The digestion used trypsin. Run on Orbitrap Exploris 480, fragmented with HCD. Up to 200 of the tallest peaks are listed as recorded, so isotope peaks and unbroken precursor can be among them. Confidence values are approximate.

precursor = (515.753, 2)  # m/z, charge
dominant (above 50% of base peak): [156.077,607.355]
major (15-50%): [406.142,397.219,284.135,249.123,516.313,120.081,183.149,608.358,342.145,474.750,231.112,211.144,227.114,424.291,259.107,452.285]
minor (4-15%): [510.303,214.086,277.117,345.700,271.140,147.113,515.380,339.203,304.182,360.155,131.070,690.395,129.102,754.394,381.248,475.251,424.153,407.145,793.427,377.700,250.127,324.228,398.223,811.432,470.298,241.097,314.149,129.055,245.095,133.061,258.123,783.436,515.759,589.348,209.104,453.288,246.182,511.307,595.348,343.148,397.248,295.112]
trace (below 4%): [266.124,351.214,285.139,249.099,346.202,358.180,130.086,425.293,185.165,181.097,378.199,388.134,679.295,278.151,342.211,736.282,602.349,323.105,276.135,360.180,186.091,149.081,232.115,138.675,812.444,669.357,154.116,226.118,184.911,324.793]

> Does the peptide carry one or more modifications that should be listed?
Yes, oxidation on M3.

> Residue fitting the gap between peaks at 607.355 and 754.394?
The residue matching the gap of 147.039 is methionine (M) with oxidation, residue mass 147.035.

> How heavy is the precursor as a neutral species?
The expression (m/z − 1.00728) × 2 evaluates to 1029.491 Da.

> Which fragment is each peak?
156.077 (y1), 227.114 (y2), 284.135 (y3), 397.219 (y4), 510.303 (y5), 607.355 (y6), 304.182 (y6²⁺), 754.394 (y7), 377.700 (y7²⁺), 277.117 (b2), 424.153 (b3), 209.104 (y2-H2O), 266.124 (y3-H2O), 690.395 (y7-CH4SO), 345.700 (y7-CH4SO²⁺), 259.107 (b2-H2O), 360.155 (b3-CH4SO), 406.142 (b3-H2O), 811.432 (b8-CH4SO), 249.123 (a2), 183.149 (int PL-CO), 211.144 (int PL), 245.095 (int M(ox)P), 295.112 (int FM(ox)), 324.228 (int PLL), 358.180 (int M(ox)PL), 381.248 (int PLLG), 452.285 (int PLLGA), 120.081 (imm(F)), 250.127 (a2 isotope), 285.139 (y3 isotope), 346.202 (y7-CH4SO²⁺ isotope), 378.199 (y7²⁺ isotope), 398.223 (y4 isotope), 407.145 (b3-H2O isotope), 453.288 (int PLLGA isotope), 511.307 (y5 isotope), 608.358 (y6 isotope)

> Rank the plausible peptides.
1) EFM(ox)PLLGAH: almost certain